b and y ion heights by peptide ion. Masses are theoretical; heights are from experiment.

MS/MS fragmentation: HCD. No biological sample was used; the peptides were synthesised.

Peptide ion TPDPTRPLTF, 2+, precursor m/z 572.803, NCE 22
166.086   200 <y1> / 199.108   276 <b2> / 267.134   168 <y2> / 314.135   556 <b3> / 416.240   104 <y7++> /
439.740   60 <b8++> / 473.753   349 <y8++> / 477.271   198 <y4> / 490.264   531 <b9++> / 512.235   26 <b5> /
522.280   877 <y9++> / 668.336   186 <b6> / 734.420   63 <y6> / 831.472   1000 <y7> / 878.473   143 <b8> /
946.499   529 <y8> / 979.521   134 <b9> / 1043.552   54 <y9>

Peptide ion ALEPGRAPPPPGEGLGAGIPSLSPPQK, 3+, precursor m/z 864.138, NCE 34
147.113   54 <y1> / 185.128   159 <b2> / 275.171   19 <y2> / 314.171   40 <b3> / 348.195   23 <b7++> /
372.224   126 <y3> / 396.722   102 <b8++> / 427.243   66 <y8++> / 445.248   201 <b9++> / 469.277   1000 <y4> /
493.775   87 <b10++> / 542.301   20 <b11++> / 556.309   170 <y5> / 570.812   22 <b12++> / 576.325   24 <y12++> /
624.346   79 <b6> / 635.333   38 <b13++> / 663.844   136 <b14++> / 669.393   38 <y6> / 695.383   146 <b7> /
720.386   33 <b15++> / 748.896   83 <b16++> / 756.425   39 <y7> / 784.415   35 <b17++> / 792.436   76 <b8> /
812.926   56 <b18++> / 851.462   16 <y18++> / 853.478   669 <y8> / 869.468   14 <b19++> / 889.489   70 <b9> /
966.562   31 <y9> / 986.542   33 <b10> / 1023.583   114 <y10> / 1094.620   32 <y11> / 1139.121   26 <y24++> /
1140.616   30 <b12> / 1151.642   105 <y12> / 1269.659   39 <b13> / 1326.680   79 <b14> / 1439.764   17 <b15> /
1624.844   16 <b18>

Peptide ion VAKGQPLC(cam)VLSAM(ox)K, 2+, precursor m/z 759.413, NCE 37
147.113   372 <y1> / 171.113   189 <b2> / 294.148   464 <y2> / 299.208   154 <b3> / 356.229   470 <b4> /
365.185   279 <y3> / 452.217   622 <y4> / 484.288   620 <b5> / 565.301   462 <y5> / 610.312   103 <y11++> /
664.370   165 <y6> / 674.360   209 <y12++> / 824.400   289 <y7> / 854.455   54 <b8> / 953.524   63 <b9> /
1034.537   1000 <y9> / 1219.617   225 <y11>

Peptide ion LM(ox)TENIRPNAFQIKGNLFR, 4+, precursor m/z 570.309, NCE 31
175.119   106 <y1> / 261.127   155 <b2> / 322.187   16 <y2> / 362.174   23 <b3> / 367.719   107 <y6++> /
424.261   41 <y7++> / 486.253   13 <b8++> / 488.290   31 <y8++> / 520.963   32 <y13+++> / 549.314   53 <y4> /
558.658   28 <y14+++> / 561.825   64 <y9++> / 578.793   36 <b10++> / 596.672   86 <y15+++> / 597.343   122 <y10++> /
606.336   419 <y5> / 639.687   162 <y16+++> / 652.327   15 <b11++> / 673.369   1000 <y17+++> / 702.038   69 <b18+++> /
702.891   74 <y12++> / 722.381   320 <y18+++> / 734.431   250 <y6> / 780.942   19 <y13++> / 836.946   14 <b14++> /
837.484   21 <y14++> / 847.515   120 <y7> / 894.505   62 <y15++> / 922.478   14 <b16++> / 959.026   26 <y16++> /
975.573   50 <y8> / 1009.550   15 <y17++>

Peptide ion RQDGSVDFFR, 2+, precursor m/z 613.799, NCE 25
175.119   280 <y1> / 285.167   58 <b2> / 400.194   462 <b3> / 469.256   968 <y3> / 526.743   21 <b9++> /
584.283   127 <y4> / 643.316   25 <b6> / 758.343   1000 <b7> / 827.405   501 <y7> / 905.411   151 <b8> /
942.432   83 <y8> / 1052.480   173 <b9> / 1070.490   134 <y9>

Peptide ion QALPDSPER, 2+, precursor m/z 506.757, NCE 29
175.119   54 <y1> / 200.103   184 <b2> / 304.162   4 <y2> / 313.187   267 <b3> / 350.667   606 <y6++> /
401.214   63 <y3> / 407.209   70 <y7++> / 488.246   323 <y4> / 603.273   105 <y5> / 700.326   1000 <y6> /
813.410   195 <y7> / 884.447   35 <y8>

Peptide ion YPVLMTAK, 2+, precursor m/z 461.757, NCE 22
147.113   25 <y1> / 218.150   8 <y2> / 261.123   142 <b2> / 319.198   17 <y3> / 331.699   20 <y6++> /
360.192   46 <b3> / 380.225   1000 <y7++> / 450.238   45 <y4> / 473.276   16 <b4> / 563.322   145 <y5> /
604.316   7 <b5> / 662.391   321 <y6> / 759.443   274 <y7> / 776.401   7 <b7>

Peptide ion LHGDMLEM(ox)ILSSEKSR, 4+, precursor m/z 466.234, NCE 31
175.119   87 <y1> / 212.103   8 <b4++> / 251.150   273 <b2> / 262.151   107 <y2> / 277.623   19 <b5++> /
303.664   100 <y5++> / 308.172   40 <b3> / 347.180   401 <y6++> / 356.190   16 <y9+++> / 390.246   153 <y3> /
403.722   574 <y7++> / 423.199   305 <b4> / 460.264   431 <y8++> / 472.204   14 <b8++> / 519.289   99 <y4> /
533.782   422 <y9++> / 554.239   1000 <b5> / 598.303   246 <y10++> / 606.321   310 <y5> / 654.845   33 <y11++> /
667.323   477 <b6> / 693.353   949 <y6> / 796.366   167 <b7> / 806.437   569 <y7> / 919.521   143 <y8> /
943.401   55 <b8>

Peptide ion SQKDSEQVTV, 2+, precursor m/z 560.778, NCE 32
118.086   127 <y1> / 216.098   229 <b2> / 219.134   1000 <y2> / 318.202   22 <y3> / 338.151   43 <b6++> /
344.193   24 <b3> / 402.180   245 <b7++> / 451.714   38 <b8++> / 459.220   114 <b4> / 502.238   135 <b9++> /
546.252   61 <b5> / 675.294   153 <b6> / 803.353   504 <b7> / 902.421   248 <b8> / 905.457   65 <y8> /
1003.469   18 <b9>

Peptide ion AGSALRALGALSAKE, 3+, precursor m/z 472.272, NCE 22
129.066   267 <b2> / 148.060   66 <y1> / 216.098   104 <b3> / 217.616   24 <y4++> / 274.158   180 <y5++> /
276.155   73 <y2> / 278.664   25 <b6++> / 287.135   37 <b4> / 309.676   38 <y6++> / 314.182   63 <b7++> /
338.187   64 <y7++> / 347.193   96 <y3> / 370.724   129 <b8++> / 394.729   21 <y8++> / 399.235   79 <b9++> /
400.219   23 <b5> / 430.248   15 <y9++> / 434.225   585 <y4> / 434.754   132 <b10++> / 491.296   60 <b11++> /
508.298   140 <y10++> / 534.812   28 <b12++> / 547.309   278 <y5> / 556.320   38 <b6> / 564.840   504 <y11++> /
600.359   431 <y12++> / 618.346   74 <y6> / 627.357   112 <b7> / 634.378   12 <b14++> / 643.875   1000 <y13++> /
672.386   809 <y14++> / 675.367   442 <y7> / 740.441   91 <b8> / 788.451   14 <y8> / 797.463   62 <b9> /
859.488   14 <y9> / 868.500   138 <b10> / 981.584   8 <b11> / 1068.616   11 <b12> / 1139.653   10 <b13>

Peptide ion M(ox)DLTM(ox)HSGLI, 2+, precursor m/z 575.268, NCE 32
132.102   501 <y1> / 245.186   225 <y2> / 263.070   1000 <b2> / 302.207   15 <y3> / 376.154   620 <b3> /
381.151   47 <b6++> / 387.694   17 <y7++> / 389.239   37 <y4> / 424.667   74 <b7++> / 444.236   20 <y8++> /
453.178   398 <b8++> / 477.201   71 <b4> / 509.720   83 <b9++> / 526.298   382 <y5> / 624.237   49 <b5> /
673.334   204 <y6> / 761.296   65 <b6> / 774.381   668 <y7> / 848.328   58 <b7> / 905.349   442 <b8> /
1002.492   184 <y9> / 1018.433   239 <b9>